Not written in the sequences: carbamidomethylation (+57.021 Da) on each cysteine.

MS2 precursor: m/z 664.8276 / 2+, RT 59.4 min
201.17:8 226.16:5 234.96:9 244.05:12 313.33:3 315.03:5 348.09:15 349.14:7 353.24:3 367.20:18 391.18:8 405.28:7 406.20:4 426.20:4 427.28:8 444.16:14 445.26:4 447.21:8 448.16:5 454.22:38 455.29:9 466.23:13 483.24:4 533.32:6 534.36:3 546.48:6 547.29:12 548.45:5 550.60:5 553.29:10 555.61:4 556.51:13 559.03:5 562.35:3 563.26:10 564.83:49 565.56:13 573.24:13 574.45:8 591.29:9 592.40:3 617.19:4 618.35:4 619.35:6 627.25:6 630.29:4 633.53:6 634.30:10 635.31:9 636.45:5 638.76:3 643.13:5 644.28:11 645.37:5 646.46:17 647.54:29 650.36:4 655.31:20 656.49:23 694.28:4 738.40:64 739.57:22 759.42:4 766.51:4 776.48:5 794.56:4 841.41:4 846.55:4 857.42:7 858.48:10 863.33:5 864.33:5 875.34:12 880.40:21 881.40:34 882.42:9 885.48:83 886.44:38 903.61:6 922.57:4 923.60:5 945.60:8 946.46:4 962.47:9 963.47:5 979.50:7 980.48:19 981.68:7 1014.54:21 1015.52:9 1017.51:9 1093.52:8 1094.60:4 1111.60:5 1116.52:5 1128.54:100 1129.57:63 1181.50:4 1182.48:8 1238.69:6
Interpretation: TVNEFANVSGYK
Certainty: secure
Monoisotopic mass: 1327.6408 Da | Error: -0.1 ppm | Matched intensity: 56% | Cleavages seen: 8 of 11 | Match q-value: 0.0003 | Source protein: G-D-glutamyl-meso-diaminopimelate peptidase (HNR31_000222, A0A7V9Z3T7) | Residues: 317-328 | Precursor neutral mass: 1327.641 Da | Order not shown by the fragments: T1-V2, A6-N7, G10-Y11
Matched peaks: 367.20 [y3], 454.22 [y4], 553.29 [y5], 738.40 [y7], 885.48 [y8], 1014.54 [y9], 1128.54 [y10], 564.83 [y10^2+], 201.17 [b2], 444.16 [b4], 591.29 [b5], 776.48 [b7], 875.34 [b8], 962.47 [b9], 1182.48 [b11], 650.36 [y6-17], 1111.60 [y10-17], 426.20 [b4-18], 427.28 [b4-17], 573.24 [b5-18], 644.28 [b6-18], 759.42 [b7-17], 857.42 [b8-18], 858.48 [b8-17], 563.26 [a5], 634.30 [a6], 445.26 [b4 13C], 455.29 [y4 13C], 592.40 [b5 13C], 739.57 [y7 13C], 886.44 [y8 13C], 963.47 [b9 13C], 1015.52 [y9 13C], 1129.57 [y10 13C]

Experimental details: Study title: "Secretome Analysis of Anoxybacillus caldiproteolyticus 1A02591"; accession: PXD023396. The sample derives from Thermaerobacillus caldiproteolyticus. Conditions of this sample: strain: 1A02591; material: culture supernatant (secretome); medium: casein medium (0.3% casein, 0.2% yeast extract, artificial seawater, pH 7.5); time: 12 h growth at 55°C; extract: TCA/acetone precipitated proteins, trypsin digest; genome: JAEILW000000000. Protease used: trypsin. Instrument = LTQ Orbitrap Elite; fragmentation = CID. Fragment m/z values are accurate only to about 0.5.